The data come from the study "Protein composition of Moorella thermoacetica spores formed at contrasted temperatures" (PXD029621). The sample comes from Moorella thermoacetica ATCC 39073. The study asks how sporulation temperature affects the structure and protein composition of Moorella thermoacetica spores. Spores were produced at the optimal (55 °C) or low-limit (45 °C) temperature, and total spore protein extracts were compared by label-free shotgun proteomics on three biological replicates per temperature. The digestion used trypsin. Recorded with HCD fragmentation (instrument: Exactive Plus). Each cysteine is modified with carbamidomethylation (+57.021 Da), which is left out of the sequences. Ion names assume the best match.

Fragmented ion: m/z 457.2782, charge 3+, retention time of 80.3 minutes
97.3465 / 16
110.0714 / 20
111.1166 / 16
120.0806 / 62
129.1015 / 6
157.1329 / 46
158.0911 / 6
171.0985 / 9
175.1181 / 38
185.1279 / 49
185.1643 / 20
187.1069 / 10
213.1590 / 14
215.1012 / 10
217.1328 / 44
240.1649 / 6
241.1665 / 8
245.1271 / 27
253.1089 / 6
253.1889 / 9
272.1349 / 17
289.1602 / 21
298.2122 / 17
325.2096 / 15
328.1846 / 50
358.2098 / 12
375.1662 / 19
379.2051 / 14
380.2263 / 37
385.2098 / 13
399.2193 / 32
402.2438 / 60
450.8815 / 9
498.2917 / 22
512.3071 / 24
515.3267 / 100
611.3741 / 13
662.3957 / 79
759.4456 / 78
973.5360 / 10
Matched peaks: 175.12: y1; 289.16: y2; 402.24: y3; 515.33: y4; 662.40: y5; 759.45: y6; 380.23: y6++; 973.54: y8; 358.21: y9+++; 185.13: b2; 298.21: b3; 512.31: b5; 611.37: b6; 158.09: y1-NH3; 272.13: y2-NH3; 157.13: a2; 185.16: internal IV-CO; 187.11: internal VD-CO; 213.16: internal IV; 215.10: internal VD; 217.13: internal PF-CO; 245.13: internal PF; 328.18: internal IVD; 399.22: internal AIVD; 120.08: imm(F)
Call: LAIVDVPFLLNR
Match confidence: 99%
Competing matches: none
Chemical formula: C65H108N16O16
Calculated monoisotopic mass: 1368.8129 Da
Matched intensity: 82%
Cleavages seen: 10 of 11